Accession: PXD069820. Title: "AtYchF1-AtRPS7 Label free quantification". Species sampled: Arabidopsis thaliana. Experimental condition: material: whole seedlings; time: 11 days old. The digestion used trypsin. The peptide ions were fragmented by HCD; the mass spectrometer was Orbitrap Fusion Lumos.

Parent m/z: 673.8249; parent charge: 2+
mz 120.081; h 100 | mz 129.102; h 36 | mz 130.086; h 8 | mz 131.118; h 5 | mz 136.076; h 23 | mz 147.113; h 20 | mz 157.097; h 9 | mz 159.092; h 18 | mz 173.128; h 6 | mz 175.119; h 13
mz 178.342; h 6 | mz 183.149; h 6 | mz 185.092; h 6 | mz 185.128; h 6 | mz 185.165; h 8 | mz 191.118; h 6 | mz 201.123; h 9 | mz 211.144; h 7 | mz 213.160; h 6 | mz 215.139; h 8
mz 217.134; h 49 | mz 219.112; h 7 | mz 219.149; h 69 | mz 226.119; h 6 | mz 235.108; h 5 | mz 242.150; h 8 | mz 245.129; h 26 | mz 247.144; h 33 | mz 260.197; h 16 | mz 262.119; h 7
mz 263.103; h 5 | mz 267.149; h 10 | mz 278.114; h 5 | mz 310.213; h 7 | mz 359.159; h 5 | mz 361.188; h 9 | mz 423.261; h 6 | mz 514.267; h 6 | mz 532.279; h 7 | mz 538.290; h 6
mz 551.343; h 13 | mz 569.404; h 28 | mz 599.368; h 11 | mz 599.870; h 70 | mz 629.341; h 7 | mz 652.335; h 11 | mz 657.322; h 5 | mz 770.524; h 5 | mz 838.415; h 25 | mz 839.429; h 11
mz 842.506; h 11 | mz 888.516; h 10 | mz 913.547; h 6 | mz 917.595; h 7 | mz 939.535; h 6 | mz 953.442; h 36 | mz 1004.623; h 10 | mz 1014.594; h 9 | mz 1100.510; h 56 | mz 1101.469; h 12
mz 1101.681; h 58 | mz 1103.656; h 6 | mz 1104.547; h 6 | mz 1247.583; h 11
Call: VFFDWNDYLK
Confidence: 0.99
Mods: none
Elemental formula: C67H87N13O17
Backbone bonds with an ion: 9 of 9
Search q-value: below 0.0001
Protein match: Serine--glyoxylate aminotransferase (AGT1, Q56YA5)
Neutral mass: 1345.635 Da
Order not fixed by the main ion series: none
Interpreted peaks:
- imm. F, 120.08
- y1-H2O, 129.10
- y1-NH3, 130.09
- imm. Y, 136.08
- y1, 147.11
- imm. W, 159.09
- a2, 219.15
- int FD-CO, 235.11
- b2, 247.14
- y2, 260.20
- int FD, 263.10
- y3, 423.26
- y4, 538.29
- y5, 652.34
- y6, 838.42
- y7, 953.44
- y8, 1100.51
- y9, 1247.58